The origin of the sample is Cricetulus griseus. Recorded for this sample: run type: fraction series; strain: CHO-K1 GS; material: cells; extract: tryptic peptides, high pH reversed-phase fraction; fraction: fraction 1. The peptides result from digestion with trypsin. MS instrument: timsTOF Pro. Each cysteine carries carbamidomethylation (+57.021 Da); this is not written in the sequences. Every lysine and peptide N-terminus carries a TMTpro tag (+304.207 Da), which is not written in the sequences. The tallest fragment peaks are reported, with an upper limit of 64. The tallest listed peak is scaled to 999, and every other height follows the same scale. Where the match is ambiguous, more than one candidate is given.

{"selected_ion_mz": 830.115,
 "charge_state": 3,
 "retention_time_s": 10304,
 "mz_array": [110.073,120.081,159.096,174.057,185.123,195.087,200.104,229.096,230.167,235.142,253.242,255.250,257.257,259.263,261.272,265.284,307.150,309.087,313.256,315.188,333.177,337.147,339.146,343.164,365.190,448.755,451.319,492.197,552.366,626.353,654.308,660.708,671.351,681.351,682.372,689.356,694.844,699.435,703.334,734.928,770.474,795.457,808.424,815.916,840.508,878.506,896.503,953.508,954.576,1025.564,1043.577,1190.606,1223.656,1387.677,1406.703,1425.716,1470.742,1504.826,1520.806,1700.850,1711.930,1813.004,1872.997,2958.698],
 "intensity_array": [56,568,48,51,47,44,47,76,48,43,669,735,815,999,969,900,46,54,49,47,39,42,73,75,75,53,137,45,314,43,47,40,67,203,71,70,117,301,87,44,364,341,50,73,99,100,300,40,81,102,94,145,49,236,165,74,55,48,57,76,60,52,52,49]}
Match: TEFLTFM[Oxidation]NTELAAFTK (0.99)
Elemental formula: C102[13C]14H180N20[15N]4O33S | Explained intensity: 28% | Bond coverage: 9 of 15 | Measured neutral mass: 2487.323 Da | Order not shown by the fragments: T1-F3, N8-A12
Ions assigned: 120.08 (imm(F)), 451.32 (y1+), 552.37 (y2+), 682.37 (b3+), 699.44 (y3+), 770.47 (y4+), 795.46 (b4+), 896.50 (b5+), 1025.56 (b6-H2O+), 1043.58 (b6+), 1190.61 (b7+), 1387.68 (b9-H2O+), 1470.74 (b10-CH4SO+), 1700.85 (b12-H2O+)